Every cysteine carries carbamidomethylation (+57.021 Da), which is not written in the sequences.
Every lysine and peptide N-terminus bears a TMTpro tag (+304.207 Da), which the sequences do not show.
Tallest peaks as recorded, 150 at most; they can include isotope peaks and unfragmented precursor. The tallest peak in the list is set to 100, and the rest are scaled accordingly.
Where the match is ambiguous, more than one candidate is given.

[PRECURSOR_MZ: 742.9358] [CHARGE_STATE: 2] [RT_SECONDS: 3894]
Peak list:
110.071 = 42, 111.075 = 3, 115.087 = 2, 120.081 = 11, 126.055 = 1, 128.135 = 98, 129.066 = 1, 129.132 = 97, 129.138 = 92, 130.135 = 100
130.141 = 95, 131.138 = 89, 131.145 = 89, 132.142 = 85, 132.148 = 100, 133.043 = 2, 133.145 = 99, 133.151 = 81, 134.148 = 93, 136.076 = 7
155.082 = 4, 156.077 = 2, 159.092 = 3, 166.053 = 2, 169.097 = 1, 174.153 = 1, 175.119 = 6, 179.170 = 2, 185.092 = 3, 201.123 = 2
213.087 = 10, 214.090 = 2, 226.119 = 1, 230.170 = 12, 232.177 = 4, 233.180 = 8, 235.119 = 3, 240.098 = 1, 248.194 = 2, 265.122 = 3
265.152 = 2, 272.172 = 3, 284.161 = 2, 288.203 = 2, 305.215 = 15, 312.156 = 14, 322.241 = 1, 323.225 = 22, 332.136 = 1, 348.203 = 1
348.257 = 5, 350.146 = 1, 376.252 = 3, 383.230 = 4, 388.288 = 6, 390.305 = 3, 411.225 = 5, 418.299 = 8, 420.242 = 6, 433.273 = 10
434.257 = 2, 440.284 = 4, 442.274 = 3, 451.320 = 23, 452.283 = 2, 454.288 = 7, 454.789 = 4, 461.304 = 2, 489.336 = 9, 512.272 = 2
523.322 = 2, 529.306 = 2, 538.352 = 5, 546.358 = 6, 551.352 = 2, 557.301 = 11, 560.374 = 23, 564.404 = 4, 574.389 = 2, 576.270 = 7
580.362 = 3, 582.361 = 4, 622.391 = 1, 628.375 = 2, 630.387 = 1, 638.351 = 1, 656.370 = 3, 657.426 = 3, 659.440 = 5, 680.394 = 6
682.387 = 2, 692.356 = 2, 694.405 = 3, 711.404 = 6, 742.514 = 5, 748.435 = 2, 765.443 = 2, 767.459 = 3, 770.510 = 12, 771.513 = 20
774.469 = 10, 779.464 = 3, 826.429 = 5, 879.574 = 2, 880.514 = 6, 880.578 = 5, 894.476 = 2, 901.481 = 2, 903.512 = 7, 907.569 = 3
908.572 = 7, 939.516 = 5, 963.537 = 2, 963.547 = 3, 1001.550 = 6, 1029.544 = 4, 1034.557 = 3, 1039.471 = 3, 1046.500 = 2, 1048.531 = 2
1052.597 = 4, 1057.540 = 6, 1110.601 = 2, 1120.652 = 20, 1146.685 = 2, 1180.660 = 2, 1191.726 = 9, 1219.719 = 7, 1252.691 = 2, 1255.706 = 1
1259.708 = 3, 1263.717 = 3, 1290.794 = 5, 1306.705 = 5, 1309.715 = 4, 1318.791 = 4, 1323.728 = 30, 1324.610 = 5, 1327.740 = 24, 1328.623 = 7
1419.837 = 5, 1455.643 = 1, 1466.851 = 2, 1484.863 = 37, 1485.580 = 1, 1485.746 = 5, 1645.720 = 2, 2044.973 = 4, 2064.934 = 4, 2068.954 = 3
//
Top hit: QLLDEMK
How sure: strong
Mods: only the fixed ones | Precursor mass error: +0.3 ppm | Matched intensity: 67% | Bonds covered: 6 of 6 | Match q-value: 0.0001 | Measured neutral mass: 1483.857 Da | Stretches of unproven order: none
Peak assignments: tag reporter = 128.135, tag reporter = 129.132, tag reporter = 129.138, tag reporter = 130.135, tag reporter = 130.141, tag reporter = 131.138, tag reporter = 131.145, tag reporter = 132.142, tag reporter = 132.148, tag reporter = 133.145, tag reporter = 133.151, tag reporter = 134.148, cleaved tag = 305.215, b_1 = 433.273, y_1 = 451.320, b_2 = 546.358, y_2 = 582.361, b_3 = 659.440, y_3 = 711.404, b_4 = 774.469, y_4 = 826.429, b_5 = 903.512, y_5 = 939.516, b_6 = 1034.557, y_6 = 1052.597, parent = 1484.863

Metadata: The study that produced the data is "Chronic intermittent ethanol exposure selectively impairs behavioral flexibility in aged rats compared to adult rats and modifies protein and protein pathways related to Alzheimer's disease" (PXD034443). Sample source (organism): Rattus norvegicus. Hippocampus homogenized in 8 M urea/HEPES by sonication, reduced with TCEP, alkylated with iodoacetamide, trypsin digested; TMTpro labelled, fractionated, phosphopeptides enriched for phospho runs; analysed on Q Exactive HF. Recorded for this sample: material: hippocampus; time: aged (70 weeks old at start); tmt mix: ethanol gavage and water gavage rats; fraction: 3. Peptides were produced with trypsin as the protease. What were the spectra measured on? Q Exactive HF.